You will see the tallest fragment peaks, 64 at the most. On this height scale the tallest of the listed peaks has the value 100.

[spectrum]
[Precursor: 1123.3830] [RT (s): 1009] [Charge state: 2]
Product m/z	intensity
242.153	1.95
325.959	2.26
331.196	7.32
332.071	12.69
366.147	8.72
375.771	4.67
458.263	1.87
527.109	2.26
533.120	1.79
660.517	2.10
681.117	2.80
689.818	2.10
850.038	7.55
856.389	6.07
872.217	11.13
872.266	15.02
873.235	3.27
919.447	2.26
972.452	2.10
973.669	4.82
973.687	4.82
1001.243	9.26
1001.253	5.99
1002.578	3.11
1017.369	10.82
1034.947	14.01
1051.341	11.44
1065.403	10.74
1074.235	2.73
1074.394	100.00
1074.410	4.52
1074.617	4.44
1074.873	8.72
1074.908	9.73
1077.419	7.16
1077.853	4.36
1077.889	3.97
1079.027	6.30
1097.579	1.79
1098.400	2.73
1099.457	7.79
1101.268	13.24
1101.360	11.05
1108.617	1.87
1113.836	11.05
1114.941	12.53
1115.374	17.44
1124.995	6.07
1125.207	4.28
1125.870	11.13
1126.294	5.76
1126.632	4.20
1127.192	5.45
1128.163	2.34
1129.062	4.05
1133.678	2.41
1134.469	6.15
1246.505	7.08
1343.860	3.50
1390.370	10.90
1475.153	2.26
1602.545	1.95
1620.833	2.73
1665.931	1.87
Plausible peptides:
1. NS[Phospho]C[Carbamidomethyl]EGEDEEEMEHQEEGK | 60%
Measured neutral mass: 2244.751 Da
Ion assignments: precursor-H3PO4++ at 1074.394, b7 at 872.217, b11 at 1390.370, y17-H3PO4++ at 1017.369, y9-NH3 at 1099.457, y7 at 856.389, b8 at 1001.253

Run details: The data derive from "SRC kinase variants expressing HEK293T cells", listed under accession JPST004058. The sample analysed here came from Homo sapiens. Experimental condition: strain: HEK293T; material: cell lysate; extract: TiO2 phosphopeptide enrichment. The enzyme used for digestion was trypsin.